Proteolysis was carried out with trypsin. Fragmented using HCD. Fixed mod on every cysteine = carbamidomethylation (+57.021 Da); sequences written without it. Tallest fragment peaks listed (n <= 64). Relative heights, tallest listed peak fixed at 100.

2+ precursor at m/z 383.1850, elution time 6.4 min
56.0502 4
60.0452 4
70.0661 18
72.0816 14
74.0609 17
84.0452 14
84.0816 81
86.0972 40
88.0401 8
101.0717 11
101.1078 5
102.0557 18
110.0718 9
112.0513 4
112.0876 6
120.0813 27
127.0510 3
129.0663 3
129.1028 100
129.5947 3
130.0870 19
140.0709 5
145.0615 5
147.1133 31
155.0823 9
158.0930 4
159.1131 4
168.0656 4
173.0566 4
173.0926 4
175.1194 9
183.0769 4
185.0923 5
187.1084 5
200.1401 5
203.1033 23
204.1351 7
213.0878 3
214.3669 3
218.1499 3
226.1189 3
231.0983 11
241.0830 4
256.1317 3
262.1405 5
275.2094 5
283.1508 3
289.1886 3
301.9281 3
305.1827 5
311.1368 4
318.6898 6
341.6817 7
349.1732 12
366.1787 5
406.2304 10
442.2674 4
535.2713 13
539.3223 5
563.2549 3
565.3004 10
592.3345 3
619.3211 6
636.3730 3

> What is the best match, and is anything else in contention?
  TESVSDK (0.95)

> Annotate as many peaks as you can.
y1 at 147.1133, y2 at 262.1405, y3 at 349.1732, y5 at 535.2713, b2 at 231.0983, y1-18 at 129.1028, y1-17 at 130.0870, b2-18 at 213.0878, a1 at 74.0609, a2 at 203.1033, imm S at 60.0452, imm V at 72.0816, imm E-18 at 84.0452, imm K-17 at 84.0816, imm D at 88.0401, imm K at 101.1078, imm E at 102.0557

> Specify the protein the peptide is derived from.
Ataxin-2-like protein (ATXN2L, Q8WWM7), residues 600 to 606.

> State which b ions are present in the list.
b2.